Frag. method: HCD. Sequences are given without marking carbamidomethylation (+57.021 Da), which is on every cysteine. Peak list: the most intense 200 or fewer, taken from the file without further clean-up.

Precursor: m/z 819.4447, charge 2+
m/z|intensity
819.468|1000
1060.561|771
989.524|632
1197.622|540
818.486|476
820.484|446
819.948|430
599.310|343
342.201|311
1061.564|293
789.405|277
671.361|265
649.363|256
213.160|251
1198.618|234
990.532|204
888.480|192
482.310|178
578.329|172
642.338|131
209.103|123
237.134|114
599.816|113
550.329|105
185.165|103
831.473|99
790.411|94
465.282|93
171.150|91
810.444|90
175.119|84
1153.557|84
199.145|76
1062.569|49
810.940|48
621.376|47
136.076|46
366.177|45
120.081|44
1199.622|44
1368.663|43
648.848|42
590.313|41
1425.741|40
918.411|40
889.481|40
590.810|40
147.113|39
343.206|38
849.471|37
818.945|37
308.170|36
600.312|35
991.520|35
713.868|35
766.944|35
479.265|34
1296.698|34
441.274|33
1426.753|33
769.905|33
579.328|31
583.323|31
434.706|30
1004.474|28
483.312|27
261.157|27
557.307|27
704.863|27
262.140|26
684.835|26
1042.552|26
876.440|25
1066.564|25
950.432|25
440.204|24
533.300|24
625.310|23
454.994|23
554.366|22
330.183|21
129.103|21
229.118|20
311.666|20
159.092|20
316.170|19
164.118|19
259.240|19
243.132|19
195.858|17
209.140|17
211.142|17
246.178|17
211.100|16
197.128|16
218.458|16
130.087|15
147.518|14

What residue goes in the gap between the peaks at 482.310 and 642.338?
The residue mass of cysteine (C) with carbamidomethylation is 160.031, which matches the gap of 160.028.

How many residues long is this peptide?
It has 14 residues.

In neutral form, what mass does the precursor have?
Multiplying (m/z − 1.00728) by 2 gives a neutral mass of 1636.875 Da.

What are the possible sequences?
1) VLEVHATVFCPPLR: very strong

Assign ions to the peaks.
120.081  imm F
175.119  y1
185.165  a2
209.103  HA internal
209.140  VH-CO internal
211.142  PL internal
213.160  b2
229.118  EV internal
237.134  VH internal
243.132  LE internal
308.170  VHA internal
342.201  b3
343.206  b3 13C
366.177  EVH internal
441.274  b4
465.282  y4-NH3
482.310  y4
483.312  y4 13C
578.329  b5
579.328  b5 13C
590.313  y10-H2O++
590.810  y10-H2O++ 13C
599.310  y10++
599.816  y10++ 13C
600.312  y10++ 13C2
621.376  a6
625.310  y5-NH3
642.338  y5
648.848  y11++
649.363  b6
704.863  y12-NH3++
769.905  y13++
789.405  y6
790.411  y6 13C
810.444  prec-H2O++
810.940  prec-H2O++ 13C
831.473  b8-H2O
849.471  b8
888.480  y7
889.481  y7 13C
989.524  y8
990.532  y8 13C
1042.552  y9-H2O
1060.561  y9
1061.564  y9 13C
1062.569  y9 13C2
1197.622  y10
1198.618  y10 13C
1199.622  y10 13C2
1296.698  y11
1425.741  y12
1426.753  y12 13C